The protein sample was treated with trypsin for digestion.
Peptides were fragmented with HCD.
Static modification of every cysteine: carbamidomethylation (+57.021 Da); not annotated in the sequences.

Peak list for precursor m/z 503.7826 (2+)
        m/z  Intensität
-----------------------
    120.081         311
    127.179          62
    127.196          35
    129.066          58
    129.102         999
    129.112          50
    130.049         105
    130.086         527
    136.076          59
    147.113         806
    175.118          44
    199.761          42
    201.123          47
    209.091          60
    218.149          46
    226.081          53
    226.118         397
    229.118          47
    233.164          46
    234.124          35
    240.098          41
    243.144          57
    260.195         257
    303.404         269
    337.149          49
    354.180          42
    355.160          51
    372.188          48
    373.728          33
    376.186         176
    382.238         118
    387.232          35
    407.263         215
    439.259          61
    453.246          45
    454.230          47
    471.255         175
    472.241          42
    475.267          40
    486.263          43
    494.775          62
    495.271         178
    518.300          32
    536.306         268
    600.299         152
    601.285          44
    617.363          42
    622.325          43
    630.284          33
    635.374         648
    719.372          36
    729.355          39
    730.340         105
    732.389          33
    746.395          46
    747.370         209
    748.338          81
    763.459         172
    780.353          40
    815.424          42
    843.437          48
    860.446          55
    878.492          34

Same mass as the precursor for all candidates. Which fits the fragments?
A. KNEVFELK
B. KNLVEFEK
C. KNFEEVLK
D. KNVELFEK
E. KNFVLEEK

Best fit: A
Matching the b and y ions to the spectrum gives 9 for A, 3 for B, 6 for C, 5 for D and 4 for E.

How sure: good
Peaks accounted for: 120.081 (F immonium), 129.102 (y1-H2O+), 130.086 (y1-NH3+), 147.113 (y1+), 201.123 (int EV-CO), 226.118 (b2-NH3+), 229.118 (int EV), 243.144 (b2+), 260.195 (y2+), 354.180 (b3-H2O+), 355.160 (b3-NH3+), 372.188 (b3+), 376.186 (int EVF), 453.246 (b4-H2O+), 454.230 (b4-NH3+), 471.255 (b4+), 494.775 (prec-H2O++), 495.271 (prec-NH3++), 518.300 (y4-H2O+), 536.306 (y4+), 617.363 (y5-H2O+), 635.374 (y5+), 719.372 (a6+), 729.355 (b6-H2O+), 730.340 (b6-NH3+), 747.370 (b6+), 860.446 (b7+)